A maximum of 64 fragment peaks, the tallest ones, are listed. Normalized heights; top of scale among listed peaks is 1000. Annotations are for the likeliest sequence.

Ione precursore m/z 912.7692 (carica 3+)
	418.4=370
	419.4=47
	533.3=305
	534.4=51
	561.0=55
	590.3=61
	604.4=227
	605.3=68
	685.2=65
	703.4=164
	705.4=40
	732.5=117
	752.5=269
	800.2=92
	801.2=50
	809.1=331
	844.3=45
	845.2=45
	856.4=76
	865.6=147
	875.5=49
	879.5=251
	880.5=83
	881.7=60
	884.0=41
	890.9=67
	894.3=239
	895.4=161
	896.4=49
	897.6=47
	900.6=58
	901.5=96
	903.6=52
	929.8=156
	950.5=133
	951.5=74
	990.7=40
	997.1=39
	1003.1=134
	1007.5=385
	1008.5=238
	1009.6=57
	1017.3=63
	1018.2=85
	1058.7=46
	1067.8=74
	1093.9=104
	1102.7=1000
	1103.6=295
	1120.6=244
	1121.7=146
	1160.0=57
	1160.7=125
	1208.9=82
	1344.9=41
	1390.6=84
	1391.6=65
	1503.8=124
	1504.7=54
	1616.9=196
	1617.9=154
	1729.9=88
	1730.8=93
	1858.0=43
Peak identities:
mz,ion
418.4,y4+
533.3,y5+
732.5,y7+
879.5,y8+
950.5,y9+
1007.5,y10+
1120.6,y11+
561.0,y11++
703.4,b8+
875.5,b10+
1390.6,b15+
1503.8,b16+
752.5,b16++
1616.9,b17+
809.1,b17++
1729.9,b18+
894.3,b19++
1858.0,b20+
929.8,b20++
1003.1,b21++
1102.7,b23++
1208.9,b25++
800.2,b17-H2O++
1093.9,b23-H2O++
604.4,y6+ or b7+
419.4,y4+ isotope
534.4,y5+ isotope
880.5,y8+ isotope
951.5,y9+ isotope
1008.5,y10+ isotope
1121.7,y11+ isotope
1391.6,b15+ isotope
1504.7,b16+ isotope
1617.9,b17+ isotope
1730.8,b18+ isotope
Putative IDs:
* SVSSAGDVN(deam)GDGLDDLIIGAFQADPSSK | 95%
Modified residues: deamidation on N9; Formula: C115H182N30O47; Precursor error: +3.1 ppm; Share of listed intensity explained: 74%; Bonds covered: 12 of 27; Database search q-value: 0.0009; Precursor neutral mass: 2735.286 Da

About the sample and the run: The study's record names Bathymodiolus thermophilus and Bathymodiolus azoricus. Sample details: material: gill tissue. The digestion used trypsin. Fragment masses are of low resolution, good to about 0.5 m/z.